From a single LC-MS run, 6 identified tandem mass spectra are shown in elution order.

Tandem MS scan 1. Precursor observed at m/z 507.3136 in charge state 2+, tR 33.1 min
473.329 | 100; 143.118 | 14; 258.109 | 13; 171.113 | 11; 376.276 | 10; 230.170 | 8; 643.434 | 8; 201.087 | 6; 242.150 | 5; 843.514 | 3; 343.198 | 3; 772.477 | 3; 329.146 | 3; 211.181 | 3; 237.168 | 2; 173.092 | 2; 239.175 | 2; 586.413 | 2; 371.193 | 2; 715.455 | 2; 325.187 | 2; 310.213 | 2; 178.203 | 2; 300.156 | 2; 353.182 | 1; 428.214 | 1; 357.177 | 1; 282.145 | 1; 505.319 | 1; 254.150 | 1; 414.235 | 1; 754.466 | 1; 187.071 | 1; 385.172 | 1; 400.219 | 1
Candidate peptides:
* AVAEGIPK(+229.16) [99%]
Mass error: +0.7 ppm
What each peak is:
473.329 | 100 <y2>; 143.118 | 14 <a2>; 258.109 | 13 <AEG internal>; 171.113 | 11 <b2>; 376.276 | 10 <y1>; 230.170 | 8 <intact tag>; 643.434 | 8 <y4>; 201.087 | 6 <AE internal>; 242.150 | 5 <b3>; 843.514 | 3 <y6>; 343.198 | 3 <a4>; 772.477 | 3 <y5>; 329.146 | 3 <unknown>; 211.181 | 3 <unknown>; 237.168 | 2 <unknown>; 173.092 | 2 <AE-CO internal>; 239.175 | 2 <unknown>; 586.413 | 2 <y3>; 371.193 | 2 <b4>; 715.455 | 2 <unknown>; 325.187 | 2 <unknown>; 310.213 | 2 <unknown>; 178.203 | 2 <unknown>; 300.156 | 2 <VAE internal>; 353.182 | 1 <b4-H2O>; 428.214 | 1 <b5>; 357.177 | 1 <VAEG internal>; 282.145 | 1 <VAE-H2O internal>; 505.319 | 1 <unknown>; 254.150 | 1 <unknown>; 414.235 | 1 <unknown>; 754.466 | 1 <y5-H2O>; 187.071 | 1 <EG internal>; 385.172 | 1 <unknown>; 400.219 | 1 <a5>

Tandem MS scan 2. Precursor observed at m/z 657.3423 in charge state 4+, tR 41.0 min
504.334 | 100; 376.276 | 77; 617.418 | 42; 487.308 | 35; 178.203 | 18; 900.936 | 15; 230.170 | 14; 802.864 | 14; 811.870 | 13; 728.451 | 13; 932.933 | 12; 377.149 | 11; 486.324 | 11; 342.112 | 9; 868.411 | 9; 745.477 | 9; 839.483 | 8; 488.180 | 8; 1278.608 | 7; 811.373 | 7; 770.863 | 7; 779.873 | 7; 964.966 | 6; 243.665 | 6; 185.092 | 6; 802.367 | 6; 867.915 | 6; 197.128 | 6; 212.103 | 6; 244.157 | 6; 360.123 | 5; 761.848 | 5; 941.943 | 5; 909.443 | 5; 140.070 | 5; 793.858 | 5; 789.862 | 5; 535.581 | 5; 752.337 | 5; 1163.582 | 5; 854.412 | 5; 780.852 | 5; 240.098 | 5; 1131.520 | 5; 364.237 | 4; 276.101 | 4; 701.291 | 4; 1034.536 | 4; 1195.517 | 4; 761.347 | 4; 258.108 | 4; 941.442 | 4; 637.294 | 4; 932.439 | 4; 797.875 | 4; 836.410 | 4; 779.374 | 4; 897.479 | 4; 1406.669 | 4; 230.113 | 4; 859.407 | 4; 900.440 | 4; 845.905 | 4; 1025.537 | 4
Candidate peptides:
* QTM(+15.99)QVDEHARPQTTLEQLQK(+229.16) [90%]
Mass error: +0.7 ppm
What each peak is:
504.334 | 100 <y2>; 376.276 | 77 <y1>; 617.418 | 42 <y3>; 487.308 | 35 <y2-NH3>; 178.203 | 18 <unknown>; 900.936 | 15 <unknown>; 230.170 | 14 <intact tag>; 802.864 | 14 <unknown>; 811.870 | 13 <b14-NH3++>; 728.451 | 13 <y4-NH3>; 932.933 | 12 <b16-NH3++>; 377.149 | 11 <b3>; 486.324 | 11 <y2-H2O>; 342.112 | 9 <unknown>; 868.411 | 9 <b15-NH3++>; 745.477 | 9 <y4>; 839.483 | 8 <unknown>; 488.180 | 8 <b4-NH3>; 1278.608 | 7 <unknown>; 811.373 | 7 <b14-H2O++>; 770.863 | 7 <unknown>; 779.873 | 7 <unknown>; 964.966 | 6 <unknown>; 243.665 | 6 <unknown>; 185.092 | 6 <unknown>; 802.367 | 6 <unknown>; 867.915 | 6 <b15-H2O++>; 197.128 | 6 <unknown>; 212.103 | 6 <b2-H2O>; 244.157 | 6 <y2-NH3++>; 360.123 | 5 <b3-NH3>; 761.848 | 5 <b13-NH3++ isotope>; 941.943 | 5 <b16++ isotope>; 909.443 | 5 <unknown>; 140.070 | 5 <unknown>; 793.858 | 5 <unknown>; 789.862 | 5 <unknown>; 535.581 | 5 <unknown>; 752.337 | 5 <unknown>; 1163.582 | 5 <unknown>; 854.412 | 5 <unknown>; 780.852 | 5 <unknown>; 240.098 | 5 <EQ-H2O internal>; 1131.520 | 5 <unknown>; 364.237 | 4 <unknown>; 276.101 | 4 <M(+15.99)Q internal>; 701.291 | 4 <b6-H2O>; 1034.536 | 4 <unknown>; 1195.517 | 4 <b10-NH3>; 761.347 | 4 <b13-NH3++>; 258.108 | 4 <EQ internal>; 941.442 | 4 <b16++>; 637.294 | 4 <unknown>; 932.439 | 4 <b16-H2O++>; 797.875 | 4 <unknown>; 836.410 | 4 <unknown>; 779.374 | 4 <unknown>; 897.479 | 4 <unknown>; 1406.669 | 4 <unknown>; 230.113 | 4 <b2>; 859.407 | 4 <unknown>; 900.440 | 4 <unknown>; 845.905 | 4 <unknown>; 1025.537 | 4 <unknown>

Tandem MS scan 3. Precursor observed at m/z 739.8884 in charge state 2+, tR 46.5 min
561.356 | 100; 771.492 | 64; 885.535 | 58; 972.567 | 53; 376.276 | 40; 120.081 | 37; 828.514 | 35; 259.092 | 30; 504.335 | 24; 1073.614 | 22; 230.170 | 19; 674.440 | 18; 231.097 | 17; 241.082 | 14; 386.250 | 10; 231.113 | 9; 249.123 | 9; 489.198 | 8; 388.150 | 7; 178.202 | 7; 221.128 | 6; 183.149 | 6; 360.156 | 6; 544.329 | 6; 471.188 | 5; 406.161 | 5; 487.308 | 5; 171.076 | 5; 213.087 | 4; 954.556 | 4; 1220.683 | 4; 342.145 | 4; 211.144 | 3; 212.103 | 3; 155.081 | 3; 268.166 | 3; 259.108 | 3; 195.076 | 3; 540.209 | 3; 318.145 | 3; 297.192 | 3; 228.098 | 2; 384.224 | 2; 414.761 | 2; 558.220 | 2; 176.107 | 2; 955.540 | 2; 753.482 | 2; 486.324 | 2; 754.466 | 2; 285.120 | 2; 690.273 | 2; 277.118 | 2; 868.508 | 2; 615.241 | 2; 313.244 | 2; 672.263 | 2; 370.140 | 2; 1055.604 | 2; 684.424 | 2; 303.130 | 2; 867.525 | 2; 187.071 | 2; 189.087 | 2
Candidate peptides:
* EEFTSGGPLGQK(+229.16) [99%]
Mass error: +0.5 ppm
What each peak is:
561.356 | 100 <y3>; 771.492 | 64 <y5>; 885.535 | 58 <y7>; 972.567 | 53 <y8>; 376.276 | 40 <y1>; 120.081 | 37 <immonium F>; 828.514 | 35 <y6>; 259.092 | 30 <b2>; 504.335 | 24 <y2>; 1073.614 | 22 <y9>; 230.170 | 19 <intact tag>; 674.440 | 18 <y4>; 231.097 | 17 <a2>; 241.082 | 14 <b2-H2O>; 386.250 | 10 <unknown>; 231.113 | 9 <FT-H2O internal>; 249.123 | 9 <FT internal>; 489.198 | 8 <b4-H2O>; 388.150 | 7 <b3-H2O>; 178.202 | 7 <unknown>; 221.128 | 6 <FT-CO internal>; 183.149 | 6 <PL-CO internal>; 360.156 | 6 <unknown>; 544.329 | 6 <y3-NH3>; 471.188 | 5 <unknown>; 406.161 | 5 <b3>; 487.308 | 5 <y2-NH3>; 171.076 | 5 <TS-H2O internal>; 213.087 | 4 <unknown>; 954.556 | 4 <y8-H2O>; 1220.683 | 4 <y10>; 342.145 | 4 <unknown>; 211.144 | 3 <PL internal>; 212.103 | 3 <GGP internal>; 155.081 | 3 <GP internal>; 268.166 | 3 <GPL internal>; 259.108 | 3 <EF-H2O internal>; 195.076 | 3 <unknown>; 540.209 | 3 <unknown>; 318.145 | 3 <unknown>; 297.192 | 3 <unknown>; 228.098 | 2 <unknown>; 384.224 | 2 <unknown>; 414.761 | 2 <y6++>; 558.220 | 2 <unknown>; 176.107 | 2 <unknown>; 955.540 | 2 <y8-NH3>; 753.482 | 2 <unknown>; 486.324 | 2 <y2-H2O>; 754.466 | 2 <y5-NH3>; 285.120 | 2 <unknown>; 690.273 | 2 <b7-H2O>; 277.118 | 2 <EF internal>; 868.508 | 2 <y7-NH3>; 615.241 | 2 <unknown>; 313.244 | 2 <unknown>; 672.263 | 2 <unknown>; 370.140 | 2 <unknown>; 1055.604 | 2 <y9-H2O>; 684.424 | 2 <unknown>; 303.130 | 2 <TSGG internal>; 867.525 | 2 <unknown>; 187.071 | 2 <unknown>; 189.087 | 2 <TS internal>

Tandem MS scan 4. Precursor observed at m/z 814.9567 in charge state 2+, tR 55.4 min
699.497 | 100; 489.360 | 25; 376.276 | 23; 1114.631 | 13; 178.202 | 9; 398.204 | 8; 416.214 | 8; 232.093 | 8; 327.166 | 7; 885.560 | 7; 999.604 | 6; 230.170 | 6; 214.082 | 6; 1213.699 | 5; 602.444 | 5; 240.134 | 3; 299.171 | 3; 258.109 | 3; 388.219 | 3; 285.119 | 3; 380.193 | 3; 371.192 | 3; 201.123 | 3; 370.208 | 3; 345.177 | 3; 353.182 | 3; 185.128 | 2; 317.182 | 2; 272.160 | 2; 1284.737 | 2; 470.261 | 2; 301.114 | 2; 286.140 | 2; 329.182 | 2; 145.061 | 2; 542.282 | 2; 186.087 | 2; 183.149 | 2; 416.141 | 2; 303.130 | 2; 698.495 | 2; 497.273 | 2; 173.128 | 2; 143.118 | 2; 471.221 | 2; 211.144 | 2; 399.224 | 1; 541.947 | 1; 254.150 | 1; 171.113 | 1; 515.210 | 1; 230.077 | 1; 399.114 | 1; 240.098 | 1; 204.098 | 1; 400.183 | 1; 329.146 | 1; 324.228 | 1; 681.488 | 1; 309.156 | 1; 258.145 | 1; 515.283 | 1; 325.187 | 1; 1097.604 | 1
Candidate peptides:
* SGSLAVDNADPILK(+229.16) [99%]
Mass error: +0.3 ppm
What each peak is:
699.497 | 100 <y4>; 489.360 | 25 <y2>; 376.276 | 23 <y1>; 1114.631 | 13 <y8>; 178.202 | 9 <unknown>; 398.204 | 8 <b5-H2O>; 416.214 | 8 <b5>; 232.093 | 8 <b3>; 327.166 | 7 <b4-H2O>; 885.560 | 7 <y6>; 999.604 | 6 <y7>; 230.170 | 6 <intact tag>; 214.082 | 6 <b3-H2O>; 1213.699 | 5 <y9>; 602.444 | 5 <y3>; 240.134 | 3 <GSL-H2O internal>; 299.171 | 3 <unknown>; 258.109 | 3 <unknown>; 388.219 | 3 <a5>; 285.119 | 3 <unknown>; 380.193 | 3 <unknown>; 371.192 | 3 <unknown>; 201.123 | 3 <SL internal>; 370.208 | 3 <unknown>; 345.177 | 3 <b4>; 353.182 | 3 <unknown>; 185.128 | 2 <LA internal>; 317.182 | 2 <a4>; 272.160 | 2 <SLA internal>; 1284.737 | 2 <y10>; 470.261 | 2 <unknown>; 301.114 | 2 <DNA internal>; 286.140 | 2 <AVD internal>; 329.182 | 2 <GSLA internal>; 145.061 | 2 <b2>; 542.282 | 2 <unknown>; 186.087 | 2 <NA internal>; 183.149 | 2 <PI-CO internal>; 416.141 | 2 <DNAD internal>; 303.130 | 2 <unknown>; 698.495 | 2 <unknown>; 497.273 | 2 <b6-H2O>; 173.128 | 2 <SL-CO internal>; 143.118 | 2 <AV-CO internal>; 471.221 | 2 <unknown>; 211.144 | 2 <PI internal>; 399.224 | 1 <LAVD internal>; 541.947 | 1 <unknown>; 254.150 | 1 <SLA-H2O internal>; 171.113 | 1 <AV internal>; 515.210 | 1 <unknown>; 230.077 | 1 <DN internal>; 399.114 | 1 <unknown>; 240.098 | 1 <unknown>; 204.098 | 1 <a3>; 400.183 | 1 <AVDN internal>; 329.146 | 1 <VDN internal>; 324.228 | 1 <PIL internal>; 681.488 | 1 <y4-H2O>; 309.156 | 1 <unknown>; 258.145 | 1 <GSL internal>; 515.283 | 1 <b6>; 325.187 | 1 <unknown>; 1097.604 | 1 <y8-NH3>

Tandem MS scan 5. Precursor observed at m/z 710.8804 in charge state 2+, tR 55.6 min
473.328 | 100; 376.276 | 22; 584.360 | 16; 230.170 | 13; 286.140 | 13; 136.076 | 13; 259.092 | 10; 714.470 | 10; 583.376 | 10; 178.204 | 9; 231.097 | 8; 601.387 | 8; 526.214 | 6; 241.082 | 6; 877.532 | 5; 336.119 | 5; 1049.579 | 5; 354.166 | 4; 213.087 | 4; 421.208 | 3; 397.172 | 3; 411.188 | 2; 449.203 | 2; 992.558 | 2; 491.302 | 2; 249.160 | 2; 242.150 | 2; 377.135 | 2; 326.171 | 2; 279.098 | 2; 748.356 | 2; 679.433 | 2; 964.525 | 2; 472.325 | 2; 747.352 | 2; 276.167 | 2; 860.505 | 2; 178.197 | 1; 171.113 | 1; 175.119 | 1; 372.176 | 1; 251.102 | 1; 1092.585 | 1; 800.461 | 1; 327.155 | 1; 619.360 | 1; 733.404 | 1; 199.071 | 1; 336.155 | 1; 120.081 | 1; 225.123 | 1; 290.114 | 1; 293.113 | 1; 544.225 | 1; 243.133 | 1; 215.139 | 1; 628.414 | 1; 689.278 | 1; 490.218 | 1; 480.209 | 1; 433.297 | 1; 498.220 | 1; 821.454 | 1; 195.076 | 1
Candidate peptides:
* EELGDYLQPK(+229.16) [99%]
Mass error: +1.0 ppm
What each peak is:
473.328 | 100 <y2>; 376.276 | 22 <y1>; 584.360 | 16 <y3-NH3>; 230.170 | 13 <intact tag>; 286.140 | 13 <LGD internal>; 136.076 | 13 <immonium Y>; 259.092 | 10 <b2>; 714.470 | 10 <y4>; 583.376 | 10 <y3-H2O>; 178.204 | 9 <unknown>; 231.097 | 8 <a2>; 601.387 | 8 <y3>; 526.214 | 6 <b5-H2O>; 241.082 | 6 <b2-H2O>; 877.532 | 5 <y5>; 336.119 | 5 <GDY internal>; 1049.579 | 5 <y7>; 354.166 | 4 <b3-H2O>; 213.087 | 4 <unknown>; 421.208 | 3 <unknown>; 397.172 | 3 <unknown>; 411.188 | 2 <b4-H2O>; 449.203 | 2 <LGDY internal>; 992.558 | 2 <y6>; 491.302 | 2 <unknown>; 249.160 | 2 <unknown>; 242.150 | 2 <LQ internal>; 377.135 | 2 <unknown>; 326.171 | 2 <unknown>; 279.098 | 2 <DY internal>; 748.356 | 2 <unknown>; 679.433 | 2 <unknown>; 964.525 | 2 <unknown>; 472.325 | 2 <unknown>; 747.352 | 2 <unknown>; 276.167 | 2 <unknown>; 860.505 | 2 <y5-NH3>; 178.197 | 1 <unknown>; 171.113 | 1 <LG internal>; 175.119 | 1 <unknown>; 372.176 | 1 <b3>; 251.102 | 1 <DY-CO internal>; 1092.585 | 1 <unknown>; 800.461 | 1 <unknown>; 327.155 | 1 <unknown>; 619.360 | 1 <unknown>; 733.404 | 1 <unknown>; 199.071 | 1 <unknown>; 336.155 | 1 <unknown>; 120.081 | 1 <unknown>; 225.123 | 1 <EL-H2O internal>; 290.114 | 1 <unknown>; 293.113 | 1 <unknown>; 544.225 | 1 <b5>; 243.133 | 1 <EL internal>; 215.139 | 1 <EL-CO internal>; 628.414 | 1 <unknown>; 689.278 | 1 <b6-H2O>; 490.218 | 1 <unknown>; 480.209 | 1 <unknown>; 433.297 | 1 <unknown>; 498.220 | 1 <unknown>; 821.454 | 1 <unknown>; 195.076 | 1 <unknown>

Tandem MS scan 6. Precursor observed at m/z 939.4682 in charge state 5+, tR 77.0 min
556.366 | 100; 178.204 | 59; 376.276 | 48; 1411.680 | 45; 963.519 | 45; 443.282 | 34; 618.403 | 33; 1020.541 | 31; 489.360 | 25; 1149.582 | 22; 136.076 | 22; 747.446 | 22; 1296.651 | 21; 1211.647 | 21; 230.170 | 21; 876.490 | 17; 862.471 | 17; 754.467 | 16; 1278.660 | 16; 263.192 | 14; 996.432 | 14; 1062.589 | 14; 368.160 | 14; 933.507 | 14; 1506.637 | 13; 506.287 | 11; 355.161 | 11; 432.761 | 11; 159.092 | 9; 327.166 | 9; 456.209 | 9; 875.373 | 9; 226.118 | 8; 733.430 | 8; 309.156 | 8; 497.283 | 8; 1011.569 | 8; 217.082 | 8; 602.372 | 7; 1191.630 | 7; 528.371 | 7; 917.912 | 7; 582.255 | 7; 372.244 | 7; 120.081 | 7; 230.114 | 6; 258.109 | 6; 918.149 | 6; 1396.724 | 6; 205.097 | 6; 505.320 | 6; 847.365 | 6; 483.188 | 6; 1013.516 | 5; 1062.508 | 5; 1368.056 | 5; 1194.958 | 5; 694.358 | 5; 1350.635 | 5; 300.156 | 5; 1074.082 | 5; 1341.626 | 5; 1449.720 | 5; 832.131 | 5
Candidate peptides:
* (+229.16)-AAALPTQEAEPQEEAEVVHEDNEWGIELVSEVSEEELK(+229.16) isolated at M+1 [85%]
What each peak is:
556.366 | 100 <b4>; 178.204 | 59 <unknown>; 376.276 | 48 <y1>; 1411.680 | 45 <unknown>; 963.519 | 45 <y6>; 443.282 | 34 <b3>; 618.403 | 33 <y3>; 1020.541 | 31 <unknown>; 489.360 | 25 <y2>; 1149.582 | 22 <unknown>; 136.076 | 22 <unknown>; 747.446 | 22 <y4>; 1296.651 | 21 <unknown>; 1211.647 | 21 <b10>; 230.170 | 21 <intact tag>; 876.490 | 17 <y5>; 862.471 | 17 <unknown>; 754.467 | 16 <b6>; 1278.660 | 16 <y9>; 263.192 | 14 <unknown>; 996.432 | 14 <unknown>; 1062.589 | 14 <y7>; 368.160 | 14 <unknown>; 933.507 | 14 <unknown>; 1506.637 | 13 <unknown>; 506.287 | 11 <unknown>; 355.161 | 11 <EPQ internal>; 432.761 | 11 <unknown>; 159.092 | 9 <immonium W>; 327.166 | 9 <PTQ internal>; 456.209 | 9 <PTQE internal>; 875.373 | 9 <unknown>; 226.118 | 8 <PQ internal>; 733.430 | 8 <unknown>; 309.156 | 8 <PTQ-H2O internal>; 497.283 | 8 <unknown>; 1011.569 | 8 <b8>; 217.082 | 8 <SE internal>; 602.372 | 7 <unknown>; 1191.630 | 7 <y8>; 528.371 | 7 <a4>; 917.912 | 7 <unknown>; 582.255 | 7 <unknown>; 372.244 | 7 <b2>; 120.081 | 7 <unknown>; 230.114 | 6 <TQ internal>; 258.109 | 6 <QE internal>; 918.149 | 6 <unknown>; 1396.724 | 6 <unknown>; 205.097 | 6 <unknown>; 505.320 | 6 <unknown>; 847.365 | 6 <unknown>; 483.188 | 6 <unknown>; 1013.516 | 5 <unknown>; 1062.508 | 5 <unknown>; 1368.056 | 5 <unknown>; 1194.958 | 5 <unknown>; 694.358 | 5 <unknown>; 1350.635 | 5 <b23-NH3++>; 300.156 | 5 <AEV internal>; 1074.082 | 5 <unknown>; 1341.626 | 5 <unknown>; 1449.720 | 5 <unknown>; 832.131 | 5 <unknown>

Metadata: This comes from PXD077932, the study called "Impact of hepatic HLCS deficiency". Derived from Mus musculus. Recorded for this sample: run type: fraction series; material: liver; genotype: Hlcs floxed; time: 24 h fasted; tmt mix: eGFP-injected control and iCre-injected Hlcs liver knockout; fraction: 23. Enzyme used for proteolysis: trypsin. Note that the data were acquired on Orbitrap Fusion Lumos with HCD fragmentation.